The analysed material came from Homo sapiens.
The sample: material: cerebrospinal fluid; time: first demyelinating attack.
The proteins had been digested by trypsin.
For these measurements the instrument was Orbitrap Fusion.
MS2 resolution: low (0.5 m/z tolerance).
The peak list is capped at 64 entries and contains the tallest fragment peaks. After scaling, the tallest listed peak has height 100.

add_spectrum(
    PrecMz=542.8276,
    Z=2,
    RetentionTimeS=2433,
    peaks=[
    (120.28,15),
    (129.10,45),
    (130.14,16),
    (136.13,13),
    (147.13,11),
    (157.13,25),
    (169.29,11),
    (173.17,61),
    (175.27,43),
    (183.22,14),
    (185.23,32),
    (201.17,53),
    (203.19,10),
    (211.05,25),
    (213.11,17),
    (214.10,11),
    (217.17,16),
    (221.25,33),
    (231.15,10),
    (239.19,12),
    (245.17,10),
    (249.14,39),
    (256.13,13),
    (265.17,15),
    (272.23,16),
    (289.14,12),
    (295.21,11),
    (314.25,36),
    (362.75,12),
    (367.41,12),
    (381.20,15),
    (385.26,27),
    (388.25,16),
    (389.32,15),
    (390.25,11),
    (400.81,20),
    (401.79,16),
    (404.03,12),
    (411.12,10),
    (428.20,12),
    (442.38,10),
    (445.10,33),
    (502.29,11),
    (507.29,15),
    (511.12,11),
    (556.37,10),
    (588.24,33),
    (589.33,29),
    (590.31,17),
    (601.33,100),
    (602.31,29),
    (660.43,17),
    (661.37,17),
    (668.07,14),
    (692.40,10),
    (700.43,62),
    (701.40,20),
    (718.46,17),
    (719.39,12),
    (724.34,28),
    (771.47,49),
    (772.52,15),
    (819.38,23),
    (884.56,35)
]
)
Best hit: SILAVGVGNVR 0.99
Mods: none; Molecular formula: C47H85N15O14; Calculated monoisotopic mass: 1083.6400 Da; Bond coverage: 7 of 10; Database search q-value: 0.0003; Protein: Transmembrane protein 132C (TMEM132C, Q8N3T6); Protein's organism: Homo sapiens; Residues the ladder does not order: S1-I2, G6-V7, N9-V10
Annotation: 157.13 [y1-H2O+] | 173.17 [a2+] | 175.27 [y1+] | 183.22 [b2-H2O+] | 201.17 [b2+] | 314.25 [b3+] | 385.26 [b4+] | 388.25 [y3+] | 428.20 [y4-NH3+] | 445.10 [y4+] | 601.33 [y6+] | 602.31 [y6+ isotope] | 700.43 [y7+] | 701.40 [y7+ isotope] | 771.47 [y8+] | 772.52 [y8+ isotope] | 884.56 [y9+]